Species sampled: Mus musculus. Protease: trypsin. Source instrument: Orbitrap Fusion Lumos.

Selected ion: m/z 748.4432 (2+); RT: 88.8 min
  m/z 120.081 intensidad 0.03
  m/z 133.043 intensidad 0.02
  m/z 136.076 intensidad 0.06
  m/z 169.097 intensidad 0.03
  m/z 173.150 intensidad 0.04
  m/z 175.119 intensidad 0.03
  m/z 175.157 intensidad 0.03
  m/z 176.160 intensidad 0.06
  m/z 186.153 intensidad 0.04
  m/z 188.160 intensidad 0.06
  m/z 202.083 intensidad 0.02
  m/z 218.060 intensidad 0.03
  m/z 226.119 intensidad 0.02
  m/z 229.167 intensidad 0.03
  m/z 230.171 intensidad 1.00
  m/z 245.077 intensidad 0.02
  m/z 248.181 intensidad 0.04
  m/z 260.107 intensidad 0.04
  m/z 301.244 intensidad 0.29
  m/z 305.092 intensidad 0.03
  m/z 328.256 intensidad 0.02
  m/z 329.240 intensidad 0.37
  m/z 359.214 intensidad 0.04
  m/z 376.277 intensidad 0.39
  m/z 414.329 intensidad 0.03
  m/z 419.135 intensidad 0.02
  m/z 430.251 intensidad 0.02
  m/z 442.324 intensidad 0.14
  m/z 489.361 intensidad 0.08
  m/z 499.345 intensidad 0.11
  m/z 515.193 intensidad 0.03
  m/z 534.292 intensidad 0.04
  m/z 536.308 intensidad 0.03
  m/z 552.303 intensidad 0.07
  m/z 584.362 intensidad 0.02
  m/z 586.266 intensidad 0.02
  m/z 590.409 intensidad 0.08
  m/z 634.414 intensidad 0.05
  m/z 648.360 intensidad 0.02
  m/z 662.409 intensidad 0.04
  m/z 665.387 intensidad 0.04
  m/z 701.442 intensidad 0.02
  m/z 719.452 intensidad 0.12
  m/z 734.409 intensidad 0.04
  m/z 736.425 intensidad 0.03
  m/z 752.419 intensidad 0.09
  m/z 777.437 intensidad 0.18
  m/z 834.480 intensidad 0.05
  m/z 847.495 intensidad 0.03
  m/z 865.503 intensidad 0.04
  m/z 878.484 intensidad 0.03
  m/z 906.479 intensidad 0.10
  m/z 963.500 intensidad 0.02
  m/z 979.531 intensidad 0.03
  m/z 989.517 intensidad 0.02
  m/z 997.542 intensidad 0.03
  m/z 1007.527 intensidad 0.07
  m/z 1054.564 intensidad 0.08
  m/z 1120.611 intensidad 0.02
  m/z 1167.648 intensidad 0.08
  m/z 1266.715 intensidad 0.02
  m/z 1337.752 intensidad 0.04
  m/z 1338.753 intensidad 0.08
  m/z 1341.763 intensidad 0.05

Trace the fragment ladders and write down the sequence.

Precursor: m/z 748.4432; charge: 2+; neutral mass: 1494.872 Da.

y ions in order from the C-terminus, measured from water plus a proton (19.018):
y1 376.277: +357.259 = K(+229.16)
y2 489.361: +113.084 = L/I
y3 590.409: +101.048 = T
y4 719.452: +129.043 = E
y5 834.480: +115.028 = D
y6 997.542: +163.062 = Y
y7 1054.564: +57.022 = G
y8 1167.648: +113.084 = L/I
Spacing between the final y ion and MH+: 328.23 = V with the terminal +229.16

The b series goes from the N-terminus, and its starting value is a proton (1.007):
b1 329.240: +328.233 = V with the terminal +229.16
b2 442.324: +113.084 = L/I
b3 499.345: +57.021 = G
b4 662.409: +163.064 = Y
b5 777.437: +115.028 = D
b6 906.479: +129.042 = E
b7 1007.527: +101.048 = T
b8 1120.611: +113.084 = L/I
What remains between the final b ion and the whole peptide (MH+, less water)? 357.26 = K(+229.16)

The matching peptide is [TMT6plex]-VLGYDETIK[TMT6plex]; 1494.870 Da is its calculated mass. The steps do not tell L from I, so the letters chosen there are not shown by the ladders.

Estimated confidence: near certain
Marked peaks:
mz,ion
376.28,y1+
489.36,y2+
590.41,y3+
719.45,y4+
834.48,y5+
997.54,y6+
1054.56,y7+
1167.65,y8+
329.24,b1+
442.32,b2+
499.35,b3+
662.41,b4+
777.44,b5+
906.48,b6+
1007.53,b7+
1120.61,b8+
701.44,y4-H2O+
979.53,y6-H2O+
989.52,b7-H2O+
301.24,a1+
414.33,a2+
634.41,a4+
878.48,a6+
245.08,internal DE
136.08,imm Y
230.17,intact tag